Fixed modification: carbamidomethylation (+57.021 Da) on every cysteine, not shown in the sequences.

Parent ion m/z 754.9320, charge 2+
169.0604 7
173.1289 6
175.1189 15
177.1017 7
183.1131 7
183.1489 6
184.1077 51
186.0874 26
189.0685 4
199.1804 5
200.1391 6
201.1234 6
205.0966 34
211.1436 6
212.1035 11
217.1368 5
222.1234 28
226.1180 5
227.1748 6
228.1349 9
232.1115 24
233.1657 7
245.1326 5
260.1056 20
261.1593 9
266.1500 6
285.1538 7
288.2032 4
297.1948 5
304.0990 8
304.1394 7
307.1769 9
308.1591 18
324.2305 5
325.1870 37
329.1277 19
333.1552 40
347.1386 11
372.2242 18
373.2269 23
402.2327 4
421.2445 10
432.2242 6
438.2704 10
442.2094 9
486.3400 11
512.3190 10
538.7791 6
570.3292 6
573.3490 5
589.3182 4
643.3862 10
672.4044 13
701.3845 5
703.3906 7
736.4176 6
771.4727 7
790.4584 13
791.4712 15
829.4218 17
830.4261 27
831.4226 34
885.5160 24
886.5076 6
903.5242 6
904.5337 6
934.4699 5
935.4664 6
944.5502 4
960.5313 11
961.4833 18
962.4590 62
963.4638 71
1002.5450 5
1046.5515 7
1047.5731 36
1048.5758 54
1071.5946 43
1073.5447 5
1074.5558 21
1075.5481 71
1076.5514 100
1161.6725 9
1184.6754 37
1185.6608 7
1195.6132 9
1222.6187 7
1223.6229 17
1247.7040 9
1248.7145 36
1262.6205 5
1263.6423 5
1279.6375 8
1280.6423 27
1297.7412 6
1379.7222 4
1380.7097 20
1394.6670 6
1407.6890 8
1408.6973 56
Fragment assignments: 175.1189 -> y(1), 184.1077 -> a(2), 212.1035 -> b(2), 288.2032 -> y(2), 297.1948 -> a(3), 307.1769 -> b(3)-H2O, 308.1591 -> b(3)-NH3, 325.1870 -> b(3), 421.2445 -> b(4)-NH3, 438.2704 -> b(4), 486.3400 -> y(4), 672.4044 -> y(6), 771.4727 -> y(7), 885.5160 -> y(8), 1071.5946 -> y(9), 1184.6754 -> y(10)
Putative peptide: NPILWNVADVVIR
Assignment confidence: 99%
Modifications: none
Chemical formula: C70H113N19O18
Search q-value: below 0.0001
From protein: Dolichyl-diphosphooligosaccharide--protein glycosyltransferase subunit 2 (RPN2, Q3SZI6)
Residues: 492-504
Measured neutral mass: 1507.849 Da
Order not shown by the fragments: N1-P2, A8-D9

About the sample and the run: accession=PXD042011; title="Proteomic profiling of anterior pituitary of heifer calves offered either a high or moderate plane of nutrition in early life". Material from Bos taurus was analysed. Experimental condition: material: anterior pituitary; time: 21 weeks of age. Digested with trypsin. Instrument = Q Exactive HF; fragmentation = HCD.